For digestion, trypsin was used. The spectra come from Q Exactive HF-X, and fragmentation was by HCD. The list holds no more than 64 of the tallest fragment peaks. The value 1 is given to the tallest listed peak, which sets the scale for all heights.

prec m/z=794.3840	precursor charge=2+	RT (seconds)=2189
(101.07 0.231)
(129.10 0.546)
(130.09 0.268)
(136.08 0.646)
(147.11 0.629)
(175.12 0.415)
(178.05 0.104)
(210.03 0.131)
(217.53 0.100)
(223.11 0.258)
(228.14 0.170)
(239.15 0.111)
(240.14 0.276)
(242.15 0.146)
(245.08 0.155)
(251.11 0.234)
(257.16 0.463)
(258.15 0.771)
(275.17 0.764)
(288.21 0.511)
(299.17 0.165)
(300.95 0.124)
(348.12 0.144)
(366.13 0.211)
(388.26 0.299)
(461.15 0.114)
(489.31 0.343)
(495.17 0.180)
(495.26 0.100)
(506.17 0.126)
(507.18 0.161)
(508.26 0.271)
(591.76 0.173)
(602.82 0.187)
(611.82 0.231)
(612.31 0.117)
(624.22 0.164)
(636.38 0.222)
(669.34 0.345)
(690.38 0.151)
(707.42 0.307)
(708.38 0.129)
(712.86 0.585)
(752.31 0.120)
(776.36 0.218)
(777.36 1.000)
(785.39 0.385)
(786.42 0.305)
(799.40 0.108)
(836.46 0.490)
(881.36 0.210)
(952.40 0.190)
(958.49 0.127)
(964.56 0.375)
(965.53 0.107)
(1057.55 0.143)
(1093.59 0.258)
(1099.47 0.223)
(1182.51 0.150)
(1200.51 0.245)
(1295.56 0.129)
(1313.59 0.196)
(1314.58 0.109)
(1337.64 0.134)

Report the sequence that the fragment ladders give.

For precursor m/z 794.3840 and charge 2+: neutral mass 1586.753 Da.

y fragments, read from the C-terminus, starting with one water and one proton (19.018):
y1 147.11: +128.09 = K
y2 275.17: +128.06 = Q
y3 388.26: +113.09 = L/I
y4 489.31: +101.05 = T
y5 636.38: +147.07 = F
y6 707.42: +71.04 = A
y7 836.46: +129.04 = E
y8 964.56: +128.10 = K
y9 1093.59: +129.03 = E
From: last y ion; to: whole peptide (MH+); difference: 494.17 = a stretch of undetermined residues

The b ions, taken from the N-terminus, build up from a proton (1.007):
b2 251.11: +250.10 = a mass that would fit S + Y
b3 366.13: +115.02 = D
b4 495.17: +129.04 = E
b5 624.22: +129.05 = E
b6 752.31: +128.09 = K
b7 881.36: +129.05 = E
b8 952.40: +71.04 = A
b9 1099.47: +147.07 = F
b10 1200.51: +101.04 = T
b11 1313.59: +113.08 = L/I
Remainder from the last b ion to MH+ minus water: 256.16 = a mass that would fit K + Q

What the steps support is (250.10 Da)DEEKEAFTLQK; they leave the rest open. Any L could be I.

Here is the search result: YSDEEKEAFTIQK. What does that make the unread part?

The gap of 250.10 is YS, calculated 250.095.
Whole peptide: calculated 1586.746 Da, measured 1586.753.

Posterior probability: 90%
Identified fragments: 101.07 = immonium Q, 129.10 = y1-H2O, 130.09 = y1-NH3, 136.08 = immonium Y, 147.11 = y1, 223.11 = a2, 242.15 = int(IQ), 245.08 = int(DE), 251.11 = b2, 257.16 = y2-H2O, 258.15 = y2-NH3, 275.17 = y2, 348.12 = b3-H2O, 366.13 = b3, 388.26 = y3, 489.31 = y4, 495.17 = b4, 591.76 = b10-H2O²⁺, 602.82 = y10-H2O²⁺, 611.82 = y10²⁺, 624.22 = b5, 636.38 = y5, 669.34 = y11²⁺, 707.42 = y6, 712.86 = y12²⁺, 752.31 = b6, 785.39 = precursor-H2O²⁺, 836.46 = y7, 881.36 = b7, 952.40 = b8, 964.56 = y8, 1093.59 = y9, 1099.47 = b9, 1182.51 = b10-H2O, 1200.51 = b10, 1313.59 = b11